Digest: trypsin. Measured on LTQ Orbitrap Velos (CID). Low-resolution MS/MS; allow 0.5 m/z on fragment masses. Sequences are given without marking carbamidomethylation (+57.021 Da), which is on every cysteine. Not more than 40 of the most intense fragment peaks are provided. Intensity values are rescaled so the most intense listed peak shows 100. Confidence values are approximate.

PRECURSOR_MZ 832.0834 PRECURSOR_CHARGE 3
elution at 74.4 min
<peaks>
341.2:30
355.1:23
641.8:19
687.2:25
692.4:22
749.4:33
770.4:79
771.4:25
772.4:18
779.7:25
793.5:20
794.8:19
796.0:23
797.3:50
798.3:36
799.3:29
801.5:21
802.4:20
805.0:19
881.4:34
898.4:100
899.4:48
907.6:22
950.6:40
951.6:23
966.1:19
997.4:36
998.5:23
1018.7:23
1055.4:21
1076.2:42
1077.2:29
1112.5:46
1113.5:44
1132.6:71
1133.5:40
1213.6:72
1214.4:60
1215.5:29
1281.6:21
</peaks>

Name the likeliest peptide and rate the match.
TEIDK[Label:13C(6)15N(2)]PSQM[Oxidation]QVTDVQDNSISVK[Label:13C(6)15N(2)]
Conf.: confident, 99%

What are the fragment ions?
- 341.2: y3
- 692.4: b6
- 749.4: b13²⁺
- 770.4: y7
- 771.4: y7+i
- 794.8: y14²⁺
- 898.4: y8
- 899.4: y8+i
- 907.6: b8
- 950.6: y17²⁺
- 997.4: y9
- 998.5: y9+i
- 1018.7: y18²⁺
- 1076.2: y19²⁺
- 1112.5: y10
- 1132.6: y20²⁺
- 1213.6: y11
- 1214.4: y11+i
- 1281.6: b11

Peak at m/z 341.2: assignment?
What appears at m/z 341.2 is y3, namely the last 3 residues (SVK), charge 1+.